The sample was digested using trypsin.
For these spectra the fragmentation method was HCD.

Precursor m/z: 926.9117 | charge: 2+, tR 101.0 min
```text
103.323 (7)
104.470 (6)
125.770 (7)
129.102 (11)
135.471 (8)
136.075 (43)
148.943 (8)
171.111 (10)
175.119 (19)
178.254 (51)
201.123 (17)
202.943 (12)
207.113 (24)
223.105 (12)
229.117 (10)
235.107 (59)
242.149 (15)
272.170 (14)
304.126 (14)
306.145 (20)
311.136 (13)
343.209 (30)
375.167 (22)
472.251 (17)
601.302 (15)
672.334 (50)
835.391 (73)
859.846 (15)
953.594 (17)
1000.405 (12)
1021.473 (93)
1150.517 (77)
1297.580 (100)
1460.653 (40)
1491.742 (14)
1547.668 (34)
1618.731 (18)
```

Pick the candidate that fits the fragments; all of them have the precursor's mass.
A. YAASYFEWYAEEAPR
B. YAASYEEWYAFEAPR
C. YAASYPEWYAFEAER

YAASYFEWYAEEAPR (A).

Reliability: very high, 99%
Ion assignments: 1297.580 is y10; 1021.473 is y8; 1150.517 is y9; 835.391 is y7; 235.107 is b2; 672.334 is y6; 136.075 is imm. Y; 1460.653 is y11; 1547.668 is y12; 343.209 is y3; 207.113 is a2; 375.167 is b4-H2O; 306.145 is b3; 175.119 is y1; 1618.731 is y13; 472.251 is y4; 601.302 is y5; 272.170 is y2; 311.136 is internal-YF; 1000.405 is b8-H2O